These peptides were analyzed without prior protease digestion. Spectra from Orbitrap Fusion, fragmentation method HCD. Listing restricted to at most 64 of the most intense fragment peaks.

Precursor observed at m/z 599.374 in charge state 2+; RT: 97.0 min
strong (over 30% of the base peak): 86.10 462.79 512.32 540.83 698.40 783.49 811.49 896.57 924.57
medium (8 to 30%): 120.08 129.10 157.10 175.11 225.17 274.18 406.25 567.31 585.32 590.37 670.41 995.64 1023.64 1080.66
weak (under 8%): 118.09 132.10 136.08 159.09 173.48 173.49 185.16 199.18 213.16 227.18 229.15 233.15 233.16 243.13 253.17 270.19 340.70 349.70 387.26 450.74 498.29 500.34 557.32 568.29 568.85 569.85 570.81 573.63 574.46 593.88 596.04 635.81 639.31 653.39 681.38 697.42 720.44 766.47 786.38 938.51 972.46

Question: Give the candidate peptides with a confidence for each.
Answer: RLPMSIIIVGV
Confidence: very strong, 99%

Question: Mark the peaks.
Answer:
mz,ion
118.09,y(1)
175.11,y(2)
274.18,y(3)
387.26,y(4)
500.34,y(5)
270.19,b(2)
498.29,b(4)
585.32,b(5)
698.40,b(6)
349.70,b(6)(2+)
811.49,b(7)
406.25,b(7)(2+)
924.57,b(8)
462.79,b(8)(2+)
1023.64,b(9)
512.32,b(9)(2+)
1080.66,b(10)
540.83,b(10)(2+)
157.10,y(2)-H2O
253.17,b(2)-NH3
567.31,b(5)-H2O
568.29,b(5)-NH3
681.38,b(6)-NH3
340.70,b(6)-H2O(2+)
557.32,a(5)
670.41,a(6)
783.49,a(7)
896.57,a(8)
995.64,a(9)
590.37,precursor-H2O(2+)
185.16,internal IV-CO
199.18,internal II-CO
213.16,internal IV
227.18,internal II
86.10,imm(L/I)

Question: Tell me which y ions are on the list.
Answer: y1, y2, y3, y4 and y5.

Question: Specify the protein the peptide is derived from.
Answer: Copine-3 (CPNE3, O75131), residues 446 to 456 (shared; other genes: 2).

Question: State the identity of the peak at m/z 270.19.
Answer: At m/z 270.19 the ion is b(2), which denotes the first 2 residues (RL), charge 1+.

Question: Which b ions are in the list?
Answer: b2, b4, b5, b6, b7, b8, b9 and b10.